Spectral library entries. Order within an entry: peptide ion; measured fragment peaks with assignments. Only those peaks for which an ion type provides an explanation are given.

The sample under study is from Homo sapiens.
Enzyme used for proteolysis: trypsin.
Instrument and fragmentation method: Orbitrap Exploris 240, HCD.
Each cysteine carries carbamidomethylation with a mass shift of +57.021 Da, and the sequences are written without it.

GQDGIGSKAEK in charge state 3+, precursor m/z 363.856
129.102	100 <y1-H2O>
619.341	53 <y6>
147.112	48 <y1>
130.086	32 <y1-NH3>
169.060	17 <b2-NH3>
347.191	13 <y3>
186.086	13 <b2>
310.175	12 <y6²⁺>
258.144	8 <y2-H2O>
508.256	8 <y10-NH3²⁺>
344.192	7 <GSKA internal>
601.328	7 <y6-H2O>
102.055	7 <imm(E)>
562.314	5 <y5>
366.717	5 <y7²⁺>
158.092	5 <a2>
281.664	4 <y5²⁺>
395.225	4 <y8²⁺>
101.071	4 <imm(Q)>
452.741	4 <y9²⁺>
How sure: confident, 99%

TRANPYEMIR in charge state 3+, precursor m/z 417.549
443.235	100 <b4>
548.285	52 <y4>
175.119	24 <y1>
419.242	19 <y3>
136.076	13 <imm(Y)>
530.278	12 <y4-H2O>
711.345	11 <y5>
271.175	7 <y2-NH3>
102.055	6 <imm(E)>
415.241	6 <a4>
270.647	5 <b5²⁺>
426.208	5 <b4-NH3>
158.092	5 <y1-NH3>
261.090	5 <EM internal>
288.203	4 <y2>
233.094	4 <EM-CO internal>
258.156	3 <b2>
262.133	3 <b5-NH3²⁺>
329.193	3 <b3>
217.136	3 <MI-CO internal>
241.130	3 <b2-NH3>
112.087	3 <imm(R-NH3)>
104.053	3 <imm(M)>
540.284	2 <b5>
222.121	2 <b4²⁺>
808.405	2 <y6>
245.131	2 <MI internal>
703.352	2 <b6>
How sure: confident, 99%

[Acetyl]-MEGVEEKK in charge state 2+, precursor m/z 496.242
129.102	100 <y1-H2O>
146.063	95 <a1>
102.055	59 <imm(E)>
818.428	58 <y7>
689.384	56 <y6>
174.058	54 <b1>
104.053	52 <imm(M)>
400.710	47 <y7-H2O²⁺>
275.207	32 <y2>
147.113	30 <y1>
800.410	24 <y7-H2O>
130.086	20 <y1-NH3>
533.291	18 <y4>
360.123	18 <b3>
187.072	16 <EG internal>
515.282	14 <y4-H2O>
259.092	14 <EE internal>
258.146	14 <y4-H2O²⁺>
303.099	13 <b2>
404.247	11 <y3>
286.140	10 <EGV internal>
268.130	8 <EGV-H2O internal>
257.196	7 <y2-H2O>
157.097	7 <GV internal>
386.242	6 <y3-H2O>
423.186	6 <b7²⁺>
169.061	6 <EG-H2O internal>
632.364	5 <y5>
How sure: confident, 99%

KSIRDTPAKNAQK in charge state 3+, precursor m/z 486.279
129.102	100 <y1-H2O>
664.866	40 <y12²⁺>
147.113	31 <y1>
480.604	27 <p-NH3³⁺>
130.086	23 <y1-NH3>
292.163	19 <b5-NH3²⁺>
656.363	15 <y12-NH3²⁺>
460.250	14 <y4>
583.314	14 <b5-NH3>
378.721	10 <y7²⁺>
647.350	10 <b12-NH3²⁺>
600.343	9 <b5>
655.863	8 <b12²⁺>
588.346	8 <y5>
869.471	8 <b8>
659.380	7 <y6>
556.305	7 <b10²⁺>
621.855	7 <y11²⁺+i>
756.430	7 <y7>
258.144	7 <y2-NH3>
429.245	7 <y8²⁺>
591.827	6 <b11²⁺>
684.364	6 <b6-NH3>
435.245	6 <b8²⁺>
621.351	6 <y11²⁺>
346.207	6 <y3>
857.485	5 <y8>
547.806	5 <b10-NH3²⁺>
547.302	5 <b10-H2O²⁺>
443.226	4 <y4-NH3>
How sure: confident, 99%

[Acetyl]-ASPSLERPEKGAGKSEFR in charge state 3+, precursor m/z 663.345
596.984	100 <y16³⁺+i>
894.472	78 <y16²⁺>
845.946	57 <y15²⁺>
596.653	50 <y16³⁺>
322.187	44 <y2>
625.662	37 <y17³⁺>
490.269	22 <y9²⁺>
426.221	21 <y8²⁺>
681.372	19 <y12²⁺>
851.436	16 <y8>
201.086	16 <b2>
175.120	14 <y1>
538.261	14 <y4>
How sure: confident, 99%